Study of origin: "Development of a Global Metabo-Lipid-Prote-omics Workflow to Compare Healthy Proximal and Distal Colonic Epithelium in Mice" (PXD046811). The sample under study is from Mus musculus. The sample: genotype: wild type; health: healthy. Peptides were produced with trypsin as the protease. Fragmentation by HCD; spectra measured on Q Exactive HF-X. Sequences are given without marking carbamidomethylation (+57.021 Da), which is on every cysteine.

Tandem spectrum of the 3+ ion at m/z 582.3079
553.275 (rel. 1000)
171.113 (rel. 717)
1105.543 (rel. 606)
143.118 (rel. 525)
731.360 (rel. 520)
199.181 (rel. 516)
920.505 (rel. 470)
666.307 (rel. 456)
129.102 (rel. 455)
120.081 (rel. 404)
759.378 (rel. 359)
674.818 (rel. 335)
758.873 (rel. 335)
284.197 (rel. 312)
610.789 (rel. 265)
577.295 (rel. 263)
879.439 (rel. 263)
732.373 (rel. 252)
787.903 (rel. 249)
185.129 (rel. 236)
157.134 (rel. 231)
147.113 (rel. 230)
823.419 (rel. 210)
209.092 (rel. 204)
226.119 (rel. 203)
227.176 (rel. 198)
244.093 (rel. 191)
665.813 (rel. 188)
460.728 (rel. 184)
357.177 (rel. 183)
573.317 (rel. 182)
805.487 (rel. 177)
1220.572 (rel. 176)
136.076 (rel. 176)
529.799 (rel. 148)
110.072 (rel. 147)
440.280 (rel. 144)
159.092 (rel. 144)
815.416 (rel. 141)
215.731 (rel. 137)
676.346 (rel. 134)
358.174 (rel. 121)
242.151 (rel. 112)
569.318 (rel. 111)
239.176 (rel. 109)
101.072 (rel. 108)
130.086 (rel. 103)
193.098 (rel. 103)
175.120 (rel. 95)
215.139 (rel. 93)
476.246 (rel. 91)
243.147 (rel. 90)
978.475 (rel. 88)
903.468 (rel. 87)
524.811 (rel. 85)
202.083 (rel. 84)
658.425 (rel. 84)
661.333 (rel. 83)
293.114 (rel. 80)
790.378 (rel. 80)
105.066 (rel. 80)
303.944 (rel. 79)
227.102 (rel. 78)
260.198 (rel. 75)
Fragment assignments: [(101.072, "Q immonium"), (110.072, "H immonium"), (120.081, "F immonium"), (129.102, "y1-H2O"), (130.086, "y1-NH3"), (136.076, "Y immonium"), (143.118, "a2"), (147.113, "y1"), (157.134, "internal AL-CO"), (171.113, "b2"), (185.129, "internal AL"), (199.181, "internal LL-CO"), (209.092, "internal PE-H2O"), (227.102, "internal PE"), (227.176, "internal LL"), (242.151, "internal LQ"), (244.093, "internal QD"), (284.197, "b3"), (293.114, "internal YE"), (357.177, "internal LQD"), (553.275, "y8 2+"), (569.318, "y4"), (610.789, "y9 2+"), (665.813, "y10-H2O 2+"), (666.307, "y10-NH3 2+"), (674.818, "y10 2+"), (731.360, "y11 2+"), (732.373, "y5"), (787.903, "y12 2+"), (823.419, "y13 2+"), (1105.543, "y8"), (1220.572, "y9")]
Sequence: VALLQDPEFYEHRK, almost certain, 99%
Calculated mass: 1743.8944 Da
Mass error: +4.3 ppm
Explained intensity: 67%
Neutral mass: 1743.902 Da
Order not fixed by the main ion series: P7-F9, E11-R13
Probably mixed in: NKDFAVDIIK/2 at m/z 581.83, with b2 243.147, y2 260.198, b3 358.174, b7 790.378, y7 805.487, y8 920.505